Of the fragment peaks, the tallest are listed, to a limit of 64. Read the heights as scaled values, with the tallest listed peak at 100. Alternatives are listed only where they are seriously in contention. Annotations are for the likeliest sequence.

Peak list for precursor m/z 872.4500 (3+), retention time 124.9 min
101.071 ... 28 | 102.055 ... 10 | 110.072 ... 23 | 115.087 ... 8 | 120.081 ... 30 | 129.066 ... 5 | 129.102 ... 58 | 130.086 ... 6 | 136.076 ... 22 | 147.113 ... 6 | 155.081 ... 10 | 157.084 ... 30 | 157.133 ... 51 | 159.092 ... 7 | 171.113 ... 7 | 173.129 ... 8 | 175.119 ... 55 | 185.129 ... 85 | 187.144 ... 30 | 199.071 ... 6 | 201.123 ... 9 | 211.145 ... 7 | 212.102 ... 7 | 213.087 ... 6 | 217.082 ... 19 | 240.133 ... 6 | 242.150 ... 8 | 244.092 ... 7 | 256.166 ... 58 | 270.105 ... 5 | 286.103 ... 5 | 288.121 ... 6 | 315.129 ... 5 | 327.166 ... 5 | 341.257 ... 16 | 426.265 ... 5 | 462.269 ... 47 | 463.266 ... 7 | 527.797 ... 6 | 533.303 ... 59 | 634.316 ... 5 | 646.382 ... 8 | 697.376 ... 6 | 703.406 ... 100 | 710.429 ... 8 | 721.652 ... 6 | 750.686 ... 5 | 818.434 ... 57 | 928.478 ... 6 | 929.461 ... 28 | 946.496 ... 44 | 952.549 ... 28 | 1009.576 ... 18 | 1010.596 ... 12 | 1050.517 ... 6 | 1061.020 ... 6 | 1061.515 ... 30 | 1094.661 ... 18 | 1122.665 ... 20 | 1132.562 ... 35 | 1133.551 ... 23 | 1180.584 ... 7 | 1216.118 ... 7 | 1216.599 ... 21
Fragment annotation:
ion	m/z
imm. Q	101.07
imm. E	102.06
a2	157.13
internal-GL	171.11
internal-TV-CO	173.13
y1	175.12
b2	185.13
internal-SE-H2O	199.07
internal-TV	201.12
internal-SE	217.08
internal-LQ	242.15
internal-DQ	244.09
b3	256.17
internal-ADQ	315.13
y4	462.27
y5	533.30
y6	646.38
y7	703.41
b7	710.43
y8	818.43
y9-H2O	928.48
y9-NH3	929.46
y9	946.50
b9	952.55
b10	1009.58
y21-H2O++	1050.52
y10	1061.52
a11	1094.66
b11	1122.67
y11	1132.56
Likeliest peptide: LAALQGRLEGLGSSEADQDGLASTVR isolated at M+1
Estimated probability: 90%
Mods: none
Explained intensity: 68%
Bonds covered: 15 of 25
Protein's organism: Homo sapiens

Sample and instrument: The sample was prepared from Homo sapiens. Experimental condition: material: peripheral blood mononuclear cells; treatment: untreated control; extract: cytoplasmic proteins; method: LC-MS/MS, Q Exactive. Proteins were subjected to digestion with trypsin. MS2 fragmentation method: HCD.